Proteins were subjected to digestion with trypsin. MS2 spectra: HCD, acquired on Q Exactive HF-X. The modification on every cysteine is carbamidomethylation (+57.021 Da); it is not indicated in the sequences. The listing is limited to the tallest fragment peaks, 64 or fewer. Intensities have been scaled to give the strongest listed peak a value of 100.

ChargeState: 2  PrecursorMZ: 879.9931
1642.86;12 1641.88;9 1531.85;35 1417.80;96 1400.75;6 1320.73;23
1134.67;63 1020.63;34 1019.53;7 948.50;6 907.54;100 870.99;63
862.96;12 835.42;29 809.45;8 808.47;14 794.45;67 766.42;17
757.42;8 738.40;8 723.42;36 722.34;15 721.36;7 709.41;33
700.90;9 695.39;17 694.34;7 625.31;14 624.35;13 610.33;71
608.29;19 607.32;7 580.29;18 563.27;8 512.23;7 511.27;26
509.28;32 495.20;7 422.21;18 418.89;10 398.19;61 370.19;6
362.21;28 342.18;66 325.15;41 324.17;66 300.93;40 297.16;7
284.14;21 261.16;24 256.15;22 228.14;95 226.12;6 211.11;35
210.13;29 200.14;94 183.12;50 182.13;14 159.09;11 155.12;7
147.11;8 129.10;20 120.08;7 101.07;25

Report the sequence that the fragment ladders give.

Neutral mass 1757.972 Da (precursor m/z 879.9931, 2+).

With water plus a proton (19.018) as the starting point, the y ladder from the C-terminus reads:
y1 147.11: +128.09 = K
y2 261.16: +114.05 = N
y3 362.21: +101.05 = T
y4 509.28: +147.07 = F
y5 610.33: +101.05 = T
y6 723.42: +113.09 = L/I
y7 794.45: +71.03 = A
y8 907.54: +113.09 = L/I
y9 1020.63: +113.09 = L/I
y10 1134.67: +114.04 = N
y11 1320.73: +186.06 = W
y12 1417.80: +97.07 = P
y13 1531.85: +114.05 = N
Taking the last y ion from MH+ leaves 227.13 = tentatively A + R, or L/I + N, or Q + V, order unknown

b ladder, read from the N-terminal end, beginning with a proton (1.007):
b2 228.14: +227.13 = tentatively A + R, or L/I + N, or Q + V, order unknown
b3 342.18: +114.04 = N
b5 625.31: +283.13 = tentatively P + W, order unknown

Together the steps give [gap 227.13]NPWNLLALTFTNK, with each open stretch written as its mass. Leu and Ile weigh the same, so both are written L.

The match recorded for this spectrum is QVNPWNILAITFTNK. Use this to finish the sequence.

227.13 = QV (calculated 227.127)
The peptide's calculated mass is 1757.946 Da.

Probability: 99%
Peak annotations:
- y8, 907.54
- y12, 1417.80
- b2, 228.14
- a2, 200.14
- y5, 610.33
- y7, 794.45
- b3, 342.18
- b3-H2O, 324.17
- parent-H2O^2, 870.99
- y10, 1134.67
- int. NPW, 398.19
- b3-NH3, 325.15
- y6, 723.42
- y13, 1531.85
- b2-NH3, 211.11
- y9, 1020.63
- y12^2, 709.41
- y4, 509.28
- b7-NH3, 835.42
- b2-H2O, 210.13
- y3, 362.21
- int. PWNI, 511.27
- a1, 101.07
- y2, 261.16
- y11, 1320.73
- int. PW-CO, 256.15
- int. PW, 284.14
- y1-H2O, 129.10
- b5-NH3, 608.29
- b4-NH3, 422.21
- y13^2, 766.42
- b6-NH3, 722.34
- b5, 625.31
- int. PWNIL, 624.35
- imm W, 159.09
- y12-NH3^2, 700.90
- y1, 147.11
- y13-H2O^2, 757.42
- int. NPWN, 512.23
- imm F, 120.08
- b9-NH3, 1019.53
- b6-H2O, 721.36
- y12-NH3, 1400.75
- b8-NH3, 948.50